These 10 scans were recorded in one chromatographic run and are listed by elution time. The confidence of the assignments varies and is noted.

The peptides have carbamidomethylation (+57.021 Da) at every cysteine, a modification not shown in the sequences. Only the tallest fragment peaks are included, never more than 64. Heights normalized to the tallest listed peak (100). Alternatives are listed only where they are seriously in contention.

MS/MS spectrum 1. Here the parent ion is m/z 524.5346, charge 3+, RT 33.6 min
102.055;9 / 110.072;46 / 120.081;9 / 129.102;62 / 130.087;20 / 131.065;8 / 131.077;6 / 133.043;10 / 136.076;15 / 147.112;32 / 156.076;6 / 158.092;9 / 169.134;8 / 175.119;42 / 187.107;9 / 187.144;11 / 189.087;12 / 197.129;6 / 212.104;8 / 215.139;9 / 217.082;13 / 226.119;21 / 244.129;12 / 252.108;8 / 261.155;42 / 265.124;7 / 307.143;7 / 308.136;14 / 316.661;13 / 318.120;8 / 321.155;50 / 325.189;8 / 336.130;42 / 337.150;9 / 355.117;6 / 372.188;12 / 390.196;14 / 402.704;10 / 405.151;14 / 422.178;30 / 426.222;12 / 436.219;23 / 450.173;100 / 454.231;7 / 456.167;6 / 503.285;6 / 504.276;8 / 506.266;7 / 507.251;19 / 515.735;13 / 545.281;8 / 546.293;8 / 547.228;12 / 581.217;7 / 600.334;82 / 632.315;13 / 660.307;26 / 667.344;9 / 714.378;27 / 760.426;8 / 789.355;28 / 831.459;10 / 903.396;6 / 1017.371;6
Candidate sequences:
  TCGHVFCENCCK	90%
Precursor error: +2.2 ppm
Order not shown by the fragments: T1-H4, F6-E8, N9-C10
Fragment ions: 102.055 immonium E, 110.072 immonium H, 120.081 immonium F, 129.102 y1-H2O, 130.087 y1-NH3, 133.043 immonium C(cam), 147.112 y1, 307.143 y2, 456.167 b4, 581.217 y4, 1017.371 y7

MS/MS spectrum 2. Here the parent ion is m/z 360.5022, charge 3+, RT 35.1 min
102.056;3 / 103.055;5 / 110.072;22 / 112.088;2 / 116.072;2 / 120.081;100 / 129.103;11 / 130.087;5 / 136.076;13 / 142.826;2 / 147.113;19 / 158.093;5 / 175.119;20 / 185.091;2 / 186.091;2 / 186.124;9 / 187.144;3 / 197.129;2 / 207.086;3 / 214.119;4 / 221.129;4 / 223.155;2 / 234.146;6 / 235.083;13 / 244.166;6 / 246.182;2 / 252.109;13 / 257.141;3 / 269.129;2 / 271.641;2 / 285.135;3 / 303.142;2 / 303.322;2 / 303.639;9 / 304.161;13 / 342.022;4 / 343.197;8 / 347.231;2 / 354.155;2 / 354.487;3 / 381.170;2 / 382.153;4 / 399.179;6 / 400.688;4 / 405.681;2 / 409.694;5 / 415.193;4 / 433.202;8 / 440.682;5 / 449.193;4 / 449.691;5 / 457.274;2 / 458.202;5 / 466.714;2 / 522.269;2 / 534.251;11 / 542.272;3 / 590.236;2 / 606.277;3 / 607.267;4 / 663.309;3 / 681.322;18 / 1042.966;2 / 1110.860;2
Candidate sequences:
  FNHFTEER	99%
Precursor error: +1.4 ppm
Order not shown by the fragments: none
Fragment ions: 102.056 immonium E, 110.072 immonium H, 112.088 immonium R-NH3, 120.081 immonium F, 158.093 y1-NH3, 175.119 y1, 252.109 int. NH, 257.141 int. HF-CO, 285.135 int. HF, 304.161 y2, 381.170 b3-H2O, 382.153 b3-NH3, 399.179 b3, 400.688 y6-H2O++, 409.694 y6++, 415.193 y3-H2O, 433.202 y3, 458.202 y7-NH3++, 466.714 y7++, 534.251 y4, 663.309 y5-H2O, 681.322 y5

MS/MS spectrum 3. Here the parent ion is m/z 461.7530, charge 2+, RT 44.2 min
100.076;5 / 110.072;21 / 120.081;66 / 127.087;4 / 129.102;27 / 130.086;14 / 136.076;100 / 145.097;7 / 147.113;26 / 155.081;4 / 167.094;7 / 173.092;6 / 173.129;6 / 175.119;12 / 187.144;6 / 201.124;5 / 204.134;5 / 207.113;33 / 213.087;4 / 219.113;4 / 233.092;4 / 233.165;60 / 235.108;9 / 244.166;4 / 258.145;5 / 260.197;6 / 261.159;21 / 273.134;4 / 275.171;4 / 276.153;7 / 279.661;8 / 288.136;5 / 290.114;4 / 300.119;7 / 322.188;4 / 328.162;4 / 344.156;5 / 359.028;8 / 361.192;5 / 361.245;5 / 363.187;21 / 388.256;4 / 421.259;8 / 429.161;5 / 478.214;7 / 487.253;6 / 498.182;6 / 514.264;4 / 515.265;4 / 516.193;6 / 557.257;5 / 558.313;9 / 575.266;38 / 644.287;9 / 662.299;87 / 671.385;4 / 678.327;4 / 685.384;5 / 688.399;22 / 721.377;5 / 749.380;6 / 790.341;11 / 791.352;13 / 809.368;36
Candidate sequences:
  AYNNVTLK	95%
Precursor error: -0.6 ppm
Order not shown by the fragments: A1-Y2, N3-V5
Fragment ions: 129.102 y1-H2O, 130.086 y1-NH3, 136.076 immonium Y, 147.113 y1, 207.113 a2, 235.108 b2, 260.197 y2, 328.162 int. NNV, 361.245 y3, 688.399 y6

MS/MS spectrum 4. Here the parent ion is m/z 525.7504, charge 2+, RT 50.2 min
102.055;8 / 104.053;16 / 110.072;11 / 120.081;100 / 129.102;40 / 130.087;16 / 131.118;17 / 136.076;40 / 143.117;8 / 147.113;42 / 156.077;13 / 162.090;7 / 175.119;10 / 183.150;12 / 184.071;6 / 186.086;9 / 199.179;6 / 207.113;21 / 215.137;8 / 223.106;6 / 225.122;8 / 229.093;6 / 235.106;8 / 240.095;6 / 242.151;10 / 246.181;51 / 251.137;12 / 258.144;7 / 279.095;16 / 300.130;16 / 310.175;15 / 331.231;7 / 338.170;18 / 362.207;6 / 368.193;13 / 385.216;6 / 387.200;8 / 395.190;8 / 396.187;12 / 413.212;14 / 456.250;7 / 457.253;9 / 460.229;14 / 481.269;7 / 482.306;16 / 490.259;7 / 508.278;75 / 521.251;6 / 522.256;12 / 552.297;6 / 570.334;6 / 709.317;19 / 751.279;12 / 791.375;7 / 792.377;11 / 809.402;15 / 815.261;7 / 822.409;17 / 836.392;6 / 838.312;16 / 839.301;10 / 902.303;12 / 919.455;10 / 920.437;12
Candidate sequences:
  MPISEVCSK	90%
Precursor error: -2.2 ppm
Order not shown by the fragments: S4-S8
Fragment ions: 102.055 immonium E, 104.053 immonium M, 129.102 y1-H2O, 130.087 y1-NH3, 147.113 y1, 460.229 y8++, 709.317 y6, 822.409 y7, 919.455 y8

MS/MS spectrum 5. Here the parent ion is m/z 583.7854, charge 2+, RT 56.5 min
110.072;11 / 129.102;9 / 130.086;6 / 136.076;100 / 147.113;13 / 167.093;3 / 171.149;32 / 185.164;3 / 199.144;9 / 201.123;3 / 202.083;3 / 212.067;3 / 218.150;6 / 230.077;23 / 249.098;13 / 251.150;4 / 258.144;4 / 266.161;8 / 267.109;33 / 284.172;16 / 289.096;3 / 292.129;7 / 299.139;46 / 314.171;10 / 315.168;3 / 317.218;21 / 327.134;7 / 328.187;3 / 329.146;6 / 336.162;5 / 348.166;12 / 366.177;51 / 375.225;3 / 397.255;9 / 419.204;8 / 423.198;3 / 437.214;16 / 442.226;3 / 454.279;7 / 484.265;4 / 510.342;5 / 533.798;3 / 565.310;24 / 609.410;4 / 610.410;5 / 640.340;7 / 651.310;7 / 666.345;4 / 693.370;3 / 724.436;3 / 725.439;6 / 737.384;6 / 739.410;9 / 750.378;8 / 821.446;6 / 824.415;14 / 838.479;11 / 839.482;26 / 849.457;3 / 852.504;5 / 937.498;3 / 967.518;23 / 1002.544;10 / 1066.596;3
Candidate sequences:
  DNISAYQVEK	99%
Precursor error: -4.5 ppm
Order not shown by the fragments: D1-N2, Y6-Q7, V8-E9
Fragment ions: 129.102 y1-H2O, 130.086 y1-NH3, 136.076 immonium Y, 147.113 y1, 202.083 a2, 212.067 b2-H2O, 230.077 b2, 258.144 y2-H2O, 315.168 a3, 375.225 y3, 666.345 y5, 737.384 y6, 824.415 y7, 937.498 y8

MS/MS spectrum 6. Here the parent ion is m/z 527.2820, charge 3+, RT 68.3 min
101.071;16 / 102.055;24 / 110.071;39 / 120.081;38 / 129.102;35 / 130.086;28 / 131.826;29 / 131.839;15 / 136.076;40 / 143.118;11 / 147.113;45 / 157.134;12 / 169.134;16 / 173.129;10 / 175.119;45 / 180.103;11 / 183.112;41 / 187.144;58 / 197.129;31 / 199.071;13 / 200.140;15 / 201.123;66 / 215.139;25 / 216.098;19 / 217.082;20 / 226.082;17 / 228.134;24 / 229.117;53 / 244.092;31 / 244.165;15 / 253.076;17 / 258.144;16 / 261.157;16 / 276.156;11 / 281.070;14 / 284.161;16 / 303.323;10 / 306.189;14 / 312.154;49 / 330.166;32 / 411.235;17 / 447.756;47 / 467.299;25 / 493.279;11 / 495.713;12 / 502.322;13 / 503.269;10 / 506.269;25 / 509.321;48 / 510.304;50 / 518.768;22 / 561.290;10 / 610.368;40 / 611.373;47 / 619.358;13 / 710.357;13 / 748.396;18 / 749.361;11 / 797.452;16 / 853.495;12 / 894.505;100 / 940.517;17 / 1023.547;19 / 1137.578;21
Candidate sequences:
  LDTLNEPSAHLIEK	99%
Precursor error: -0.7 ppm
Order not shown by the fragments: L1-D2, L4-N5, S8-H10
Fragment ions: 102.055 immonium E, 110.071 immonium H, 129.102 y1-H2O, 130.086 y1-NH3, 147.113 y1, 201.123 a2, 229.117 b2, 258.144 y2-H2O, 276.156 y2, 312.154 b3-H2O, 330.166 b3, 447.756 y8++, 493.279 int. HLIE, 502.322 y4, 503.269 y9-H2O++, 506.269 int. PSAHL, 619.358 int. PSAHLI, 797.452 y7, 894.505 y8, 1023.547 y9

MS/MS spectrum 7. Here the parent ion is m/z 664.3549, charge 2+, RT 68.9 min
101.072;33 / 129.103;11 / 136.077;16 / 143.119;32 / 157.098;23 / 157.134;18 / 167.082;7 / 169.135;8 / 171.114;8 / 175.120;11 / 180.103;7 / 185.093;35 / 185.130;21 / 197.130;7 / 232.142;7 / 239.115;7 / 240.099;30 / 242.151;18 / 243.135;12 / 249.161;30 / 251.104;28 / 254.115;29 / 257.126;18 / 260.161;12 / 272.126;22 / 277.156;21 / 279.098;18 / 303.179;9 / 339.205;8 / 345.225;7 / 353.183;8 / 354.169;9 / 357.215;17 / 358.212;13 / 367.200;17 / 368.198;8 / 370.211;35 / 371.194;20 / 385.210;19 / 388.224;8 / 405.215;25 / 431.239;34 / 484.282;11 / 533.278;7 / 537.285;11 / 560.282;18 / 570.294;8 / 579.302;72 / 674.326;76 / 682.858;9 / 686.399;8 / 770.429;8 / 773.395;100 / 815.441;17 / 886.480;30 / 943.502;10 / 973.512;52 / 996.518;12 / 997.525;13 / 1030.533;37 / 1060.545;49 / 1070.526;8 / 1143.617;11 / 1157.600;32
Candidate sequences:
  GLPSSIVNEGAAGR	99%
Precursor error: +4.6 ppm
Order not shown by the fragments: G1-L2, G10-A11
Fragment ions: 143.119 a2, 157.098 int. PS-CO, 167.082 int. PS-H2O, 171.114 b2, 175.120 y1, 185.093 int. PS, 232.142 y2, 254.115 int. PSS-H2O, 257.126 int. GAAG, 272.126 int. PSS, 303.179 y3, 385.210 int. LPSS, 431.239 y5, 484.282 int. PSSIV, 560.282 y6, 570.294 y12-H2O++, 579.302 y12++, 674.326 y7, 773.395 y8, 886.480 y9, 973.512 y10, 1060.545 y11, 1157.600 y12

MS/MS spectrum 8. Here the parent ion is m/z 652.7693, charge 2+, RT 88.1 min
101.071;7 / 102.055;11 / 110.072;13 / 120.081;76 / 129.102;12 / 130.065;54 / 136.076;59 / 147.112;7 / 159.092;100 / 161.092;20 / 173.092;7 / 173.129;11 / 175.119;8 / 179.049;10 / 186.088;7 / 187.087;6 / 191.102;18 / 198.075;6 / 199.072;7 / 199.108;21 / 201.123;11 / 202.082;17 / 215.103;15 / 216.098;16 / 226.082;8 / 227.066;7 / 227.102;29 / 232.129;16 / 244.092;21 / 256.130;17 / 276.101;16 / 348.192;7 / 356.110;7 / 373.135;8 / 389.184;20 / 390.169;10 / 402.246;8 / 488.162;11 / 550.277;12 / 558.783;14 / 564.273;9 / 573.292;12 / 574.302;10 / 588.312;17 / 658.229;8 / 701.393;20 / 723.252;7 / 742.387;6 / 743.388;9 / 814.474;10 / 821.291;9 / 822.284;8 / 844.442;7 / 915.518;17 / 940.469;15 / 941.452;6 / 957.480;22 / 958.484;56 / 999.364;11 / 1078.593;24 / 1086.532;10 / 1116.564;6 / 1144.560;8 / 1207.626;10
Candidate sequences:
  NEEDSTYFSNV	90%
Precursor error: +2.8 ppm
Order not shown by the fragments: N1-E2, S5-S9, N10-V11
Fragment ions: 102.055 immonium E, 120.081 immonium F, 136.076 immonium Y, 215.103 y2-NH3, 216.098 a2, 226.082 b2-H2O, 227.066 b2-NH3, 232.129 y2, 244.092 b2, 356.110 b3-NH3, 373.135 b3, 488.162 b4, 658.229 b6-H2O, 821.291 b7-H2O, 822.284 b7-NH3

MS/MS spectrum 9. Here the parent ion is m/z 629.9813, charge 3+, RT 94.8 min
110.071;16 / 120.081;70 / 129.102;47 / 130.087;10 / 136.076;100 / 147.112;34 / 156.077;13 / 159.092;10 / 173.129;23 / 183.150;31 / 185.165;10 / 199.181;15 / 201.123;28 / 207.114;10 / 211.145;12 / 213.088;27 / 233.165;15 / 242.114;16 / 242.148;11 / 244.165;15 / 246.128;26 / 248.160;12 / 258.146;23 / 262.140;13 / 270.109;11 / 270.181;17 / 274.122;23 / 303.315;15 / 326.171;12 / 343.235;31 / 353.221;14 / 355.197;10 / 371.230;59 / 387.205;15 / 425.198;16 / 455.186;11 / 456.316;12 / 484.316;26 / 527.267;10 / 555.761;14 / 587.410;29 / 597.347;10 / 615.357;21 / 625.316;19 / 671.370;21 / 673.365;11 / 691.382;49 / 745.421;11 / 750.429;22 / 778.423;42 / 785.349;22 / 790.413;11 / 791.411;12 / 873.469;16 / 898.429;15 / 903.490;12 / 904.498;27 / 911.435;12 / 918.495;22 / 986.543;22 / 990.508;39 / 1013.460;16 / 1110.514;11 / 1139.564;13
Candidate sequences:
  FLRPTYPDLCSIYDK	99%
Precursor error: -0.8 ppm
Order not shown by the fragments: F1-T5, S11-I12
Fragment ions: 120.081 immonium F, 129.102 y1-H2O, 130.087 y1-NH3, 136.076 immonium Y, 147.112 y1, 233.165 a2, 262.140 y2, 326.171 int. PDL, 425.198 y3, 555.761 y9++, 597.347 b5-H2O, 615.357 b5, 625.316 y5, 750.429 a6, 778.423 b6, 785.349 y6, 898.429 y7, 990.508 b8, 1013.460 y8, 1110.514 y9

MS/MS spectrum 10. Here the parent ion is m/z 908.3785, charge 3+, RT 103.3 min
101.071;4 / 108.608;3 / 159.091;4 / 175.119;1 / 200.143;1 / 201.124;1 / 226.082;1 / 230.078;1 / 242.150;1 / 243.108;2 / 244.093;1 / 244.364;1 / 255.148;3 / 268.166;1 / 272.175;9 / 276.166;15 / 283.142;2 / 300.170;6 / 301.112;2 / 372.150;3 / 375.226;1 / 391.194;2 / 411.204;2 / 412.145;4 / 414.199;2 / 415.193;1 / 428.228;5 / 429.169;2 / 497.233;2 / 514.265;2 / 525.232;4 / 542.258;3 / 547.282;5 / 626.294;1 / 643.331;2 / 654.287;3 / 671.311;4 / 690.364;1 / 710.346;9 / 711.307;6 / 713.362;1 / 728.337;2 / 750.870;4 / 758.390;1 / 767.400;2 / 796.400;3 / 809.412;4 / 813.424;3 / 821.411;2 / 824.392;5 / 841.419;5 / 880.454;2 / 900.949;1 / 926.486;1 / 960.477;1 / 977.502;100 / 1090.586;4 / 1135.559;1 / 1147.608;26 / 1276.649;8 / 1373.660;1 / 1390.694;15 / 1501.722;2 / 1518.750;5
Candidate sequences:
  NDSNDDNNGNNNNDASNLMESVLDK	60%
  something unlisted	40%
Fragment ions: 230.078 b2, 375.226 y3, 411.204 y7++, 690.364 y6, 821.411 y7, 1135.559 y10

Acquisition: The proteins underwent trypsin digestion. Precursors were fragmented using HCD.